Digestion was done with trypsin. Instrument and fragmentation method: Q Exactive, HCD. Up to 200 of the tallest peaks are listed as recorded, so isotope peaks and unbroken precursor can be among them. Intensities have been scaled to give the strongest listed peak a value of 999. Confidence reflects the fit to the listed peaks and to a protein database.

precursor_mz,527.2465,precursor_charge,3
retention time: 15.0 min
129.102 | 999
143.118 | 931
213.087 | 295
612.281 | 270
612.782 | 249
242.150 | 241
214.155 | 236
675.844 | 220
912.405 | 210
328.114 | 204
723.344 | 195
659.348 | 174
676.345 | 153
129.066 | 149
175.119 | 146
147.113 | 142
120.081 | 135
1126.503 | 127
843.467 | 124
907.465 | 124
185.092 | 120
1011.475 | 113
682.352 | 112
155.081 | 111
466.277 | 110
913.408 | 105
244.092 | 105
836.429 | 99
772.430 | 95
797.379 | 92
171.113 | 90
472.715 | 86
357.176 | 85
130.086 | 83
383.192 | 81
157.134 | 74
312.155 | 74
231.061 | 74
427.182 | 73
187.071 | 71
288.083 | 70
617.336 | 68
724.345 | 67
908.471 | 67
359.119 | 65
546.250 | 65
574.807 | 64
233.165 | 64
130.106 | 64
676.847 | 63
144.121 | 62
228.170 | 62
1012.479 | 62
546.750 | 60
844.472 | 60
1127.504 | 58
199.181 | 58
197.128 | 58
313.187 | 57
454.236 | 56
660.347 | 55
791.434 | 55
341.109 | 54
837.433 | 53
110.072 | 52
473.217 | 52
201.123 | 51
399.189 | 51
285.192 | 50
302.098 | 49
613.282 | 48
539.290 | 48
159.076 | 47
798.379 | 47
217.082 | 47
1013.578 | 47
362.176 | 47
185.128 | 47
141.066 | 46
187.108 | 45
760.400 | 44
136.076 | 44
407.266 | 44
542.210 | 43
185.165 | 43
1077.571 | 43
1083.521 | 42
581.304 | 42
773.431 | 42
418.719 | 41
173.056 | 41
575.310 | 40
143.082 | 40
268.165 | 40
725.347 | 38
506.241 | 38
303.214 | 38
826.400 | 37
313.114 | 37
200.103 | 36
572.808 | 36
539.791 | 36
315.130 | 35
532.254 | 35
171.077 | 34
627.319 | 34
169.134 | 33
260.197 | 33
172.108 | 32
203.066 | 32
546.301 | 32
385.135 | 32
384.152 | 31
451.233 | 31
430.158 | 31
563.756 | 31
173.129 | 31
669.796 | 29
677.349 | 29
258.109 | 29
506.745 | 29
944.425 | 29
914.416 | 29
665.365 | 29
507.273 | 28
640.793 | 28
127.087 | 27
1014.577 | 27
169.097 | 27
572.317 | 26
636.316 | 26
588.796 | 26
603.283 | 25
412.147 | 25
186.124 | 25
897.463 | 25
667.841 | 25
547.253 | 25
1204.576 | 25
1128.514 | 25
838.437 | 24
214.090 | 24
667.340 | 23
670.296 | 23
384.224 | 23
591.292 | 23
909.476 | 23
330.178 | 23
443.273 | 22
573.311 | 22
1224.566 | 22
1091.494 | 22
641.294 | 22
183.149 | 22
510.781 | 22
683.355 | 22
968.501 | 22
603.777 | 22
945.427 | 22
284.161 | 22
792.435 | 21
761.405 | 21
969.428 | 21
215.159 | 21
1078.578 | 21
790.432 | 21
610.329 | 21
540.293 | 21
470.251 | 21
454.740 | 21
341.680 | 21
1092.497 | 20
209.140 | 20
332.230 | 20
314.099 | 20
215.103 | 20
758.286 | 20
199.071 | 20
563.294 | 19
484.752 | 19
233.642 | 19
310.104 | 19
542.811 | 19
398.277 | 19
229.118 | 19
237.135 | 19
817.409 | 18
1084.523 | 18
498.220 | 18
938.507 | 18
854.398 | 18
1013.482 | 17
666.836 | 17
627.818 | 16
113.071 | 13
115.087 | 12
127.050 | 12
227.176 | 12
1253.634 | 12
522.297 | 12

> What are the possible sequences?
[Carbamidomethyl]-LADPDVDDTDYKR
ID confidence: 0.85

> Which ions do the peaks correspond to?
175.119	y1 +R
303.214	y2 +K
466.277	y3 +Y
233.642	y3²⁺
581.304	y4 +D
682.352	y5 +T
341.680	y5²⁺
797.379	y6 +D
399.189	y6²⁺
912.405	y7 +D
1011.475	y8 +V
506.241	y8²⁺
1126.503	y9 +D
563.756	y9²⁺
612.281	y10²⁺ +P
669.796	y11²⁺ +D
171.113	b1 +[Carbamidomethyl]-L
242.150	b2 +A
357.176	b3 +D
563.294	y4-H2O
143.118	a1
214.155	a2
312.155	internal-PDV
328.114	internal-DPD
427.182	internal-DPDV
542.210	internal-PDVDD
136.076	immonium Y
144.121	a1 iso1
215.159	a2 iso1
506.745	y8²⁺ iso1
612.782	y10²⁺ iso1
613.282	y10²⁺ iso2
670.296	y11²⁺ iso1
683.355	y5 iso1
798.379	y6 iso1
913.408	y7 iso1
914.416	y7 iso2
1012.479	y8 iso1
1013.482	y8 iso2
1127.504	y9 iso1
1128.514	y9 iso2

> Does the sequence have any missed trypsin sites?
The number of missed sites is 1: after K12.

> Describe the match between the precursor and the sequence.
The calculated m/z comes out at 527.2460, for an error of +0.9 ppm.

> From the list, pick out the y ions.
y1, y2, y3, y4, y5, y6, y7, y8, y9, y10 and y11.